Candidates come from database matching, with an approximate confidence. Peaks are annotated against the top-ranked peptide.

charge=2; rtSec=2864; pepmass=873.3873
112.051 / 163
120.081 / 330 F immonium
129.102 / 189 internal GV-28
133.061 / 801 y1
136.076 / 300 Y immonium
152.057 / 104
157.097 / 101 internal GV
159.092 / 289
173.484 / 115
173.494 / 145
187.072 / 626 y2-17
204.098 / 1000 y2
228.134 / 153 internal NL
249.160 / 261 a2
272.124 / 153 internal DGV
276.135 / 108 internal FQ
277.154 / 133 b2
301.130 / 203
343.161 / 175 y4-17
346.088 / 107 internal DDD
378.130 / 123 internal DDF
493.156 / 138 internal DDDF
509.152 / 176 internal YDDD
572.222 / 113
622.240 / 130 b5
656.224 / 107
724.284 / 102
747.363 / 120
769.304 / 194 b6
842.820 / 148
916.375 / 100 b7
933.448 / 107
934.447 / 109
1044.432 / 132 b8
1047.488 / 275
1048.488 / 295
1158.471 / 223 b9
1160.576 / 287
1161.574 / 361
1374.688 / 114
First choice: IYDDDFFQNLDGVAN
Confidence: almost certain
Next best: n/a
Calculated monoisotopic mass: 1744.7580 Da
Precursor error: +1.1 ppm
Intensity explained: 64%
Bond coverage: 8 of 14
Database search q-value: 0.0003
Taxon: Homo sapiens
Observed mass: 1744.760 Da
Specificity: one end was not made by the enzyme

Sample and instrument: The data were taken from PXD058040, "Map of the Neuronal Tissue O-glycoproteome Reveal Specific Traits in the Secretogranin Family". Organism of origin: Homo sapiens. enzyme=trypsin. The peptide ions were fragmented by HCD; the mass spectrometer was Orbitrap Fusion.